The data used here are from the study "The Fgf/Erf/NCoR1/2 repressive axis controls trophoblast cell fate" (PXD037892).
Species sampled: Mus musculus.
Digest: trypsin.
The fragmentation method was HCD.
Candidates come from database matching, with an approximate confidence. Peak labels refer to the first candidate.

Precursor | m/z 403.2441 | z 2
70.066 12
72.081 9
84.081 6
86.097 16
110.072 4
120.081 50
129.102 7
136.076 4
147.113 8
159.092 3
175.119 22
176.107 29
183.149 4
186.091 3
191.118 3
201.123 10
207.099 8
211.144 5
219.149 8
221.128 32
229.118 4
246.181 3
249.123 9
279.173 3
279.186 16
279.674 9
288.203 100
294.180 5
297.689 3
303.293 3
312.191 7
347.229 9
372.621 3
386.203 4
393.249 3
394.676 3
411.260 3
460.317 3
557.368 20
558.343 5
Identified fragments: 147.11 -> y1, 246.18 -> y2, 347.23 -> y3, 460.32 -> y4, 557.37 -> y5, 279.19 -> y5(2+), 249.12 -> b2, 129.10 -> y1-H2O, 221.13 -> a2, 183.15 -> internal-PL-CO, 201.12 -> internal-TV, 211.14 -> internal-PL, 294.18 -> internal-TPL-H2O, 312.19 -> internal-TPL, 411.26 -> internal-PLTV, 70.07 -> imm(P), 72.08 -> imm(V), 84.08 -> imm(K-NH3), 86.10 -> imm(L/I), 120.08 -> imm(F)
Suggested sequence: FTPLTVK (prob. 98%)
Mods: none | Molecular formula: C39H64N8O10 | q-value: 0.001 | Termini: one end was not made by the enzyme